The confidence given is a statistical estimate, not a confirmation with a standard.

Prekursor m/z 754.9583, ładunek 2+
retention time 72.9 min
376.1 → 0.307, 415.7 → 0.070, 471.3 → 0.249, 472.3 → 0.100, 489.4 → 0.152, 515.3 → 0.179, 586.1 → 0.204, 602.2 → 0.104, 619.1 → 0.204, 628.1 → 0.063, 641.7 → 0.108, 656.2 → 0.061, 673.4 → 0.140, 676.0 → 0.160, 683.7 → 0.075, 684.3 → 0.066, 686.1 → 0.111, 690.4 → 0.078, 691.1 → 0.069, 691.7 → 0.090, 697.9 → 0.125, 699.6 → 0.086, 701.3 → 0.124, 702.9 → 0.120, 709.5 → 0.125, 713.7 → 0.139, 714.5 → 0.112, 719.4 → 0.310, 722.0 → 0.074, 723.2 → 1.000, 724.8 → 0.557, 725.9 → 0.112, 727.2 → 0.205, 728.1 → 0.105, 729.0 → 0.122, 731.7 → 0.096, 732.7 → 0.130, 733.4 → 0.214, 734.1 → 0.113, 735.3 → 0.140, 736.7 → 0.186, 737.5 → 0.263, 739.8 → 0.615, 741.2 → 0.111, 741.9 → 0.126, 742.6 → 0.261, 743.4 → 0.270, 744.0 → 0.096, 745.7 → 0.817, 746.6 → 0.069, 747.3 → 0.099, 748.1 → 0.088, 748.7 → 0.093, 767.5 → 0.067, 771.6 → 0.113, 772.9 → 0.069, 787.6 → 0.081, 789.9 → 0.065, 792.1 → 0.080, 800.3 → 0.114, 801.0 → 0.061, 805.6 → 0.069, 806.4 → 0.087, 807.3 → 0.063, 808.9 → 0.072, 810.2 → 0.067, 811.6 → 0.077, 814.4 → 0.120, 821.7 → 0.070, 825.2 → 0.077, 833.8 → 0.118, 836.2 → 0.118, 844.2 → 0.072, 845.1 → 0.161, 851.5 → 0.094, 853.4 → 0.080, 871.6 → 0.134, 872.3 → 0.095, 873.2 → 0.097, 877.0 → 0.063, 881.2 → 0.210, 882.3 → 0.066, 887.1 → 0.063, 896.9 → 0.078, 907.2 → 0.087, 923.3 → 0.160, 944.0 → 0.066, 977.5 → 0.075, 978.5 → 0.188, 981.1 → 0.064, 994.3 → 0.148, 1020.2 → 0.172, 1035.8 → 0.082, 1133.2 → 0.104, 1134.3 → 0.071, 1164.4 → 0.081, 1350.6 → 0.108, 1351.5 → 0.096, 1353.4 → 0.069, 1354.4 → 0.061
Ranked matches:
1. (+229.16)-DGLAYSALLK(+229.16) | 0.99
PTMs: a TMT 6/10/11-plex tag on the N-terminus and a TMT 6/10/11-plex tag on K10
Elemental formula: C64[13C]8H119N13[15N]2O19
Theoretical neutral mass: 1507.9016 Da
Mass error: +0.3 ppm
Backbone bonds with an ion: 7 of 9
Organism: Mus musculus
Ion assignments: 376.1 = y1, 471.3 = y2-H2O, 472.3 = y2-H2O isotope, 515.3 = b3, 586.1 = b4, 602.2 = y3, 656.2 = y4-NH3, 673.4 = y4, 743.4 = y5-NH3, 745.7 = precursor-H2O(2+), 836.2 = b6, 907.2 = b7, 923.3 = y6, 977.5 = y7-NH3, 994.3 = y7, 1020.2 = b8, 1164.4 = y9

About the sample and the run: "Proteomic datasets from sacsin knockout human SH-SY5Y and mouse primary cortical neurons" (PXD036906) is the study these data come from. The sample was taken from Mus musculus. Peptides were generated by digestion with trypsin. Precursor fragmentation: CID. Fragment tolerance: 0.5 m/z.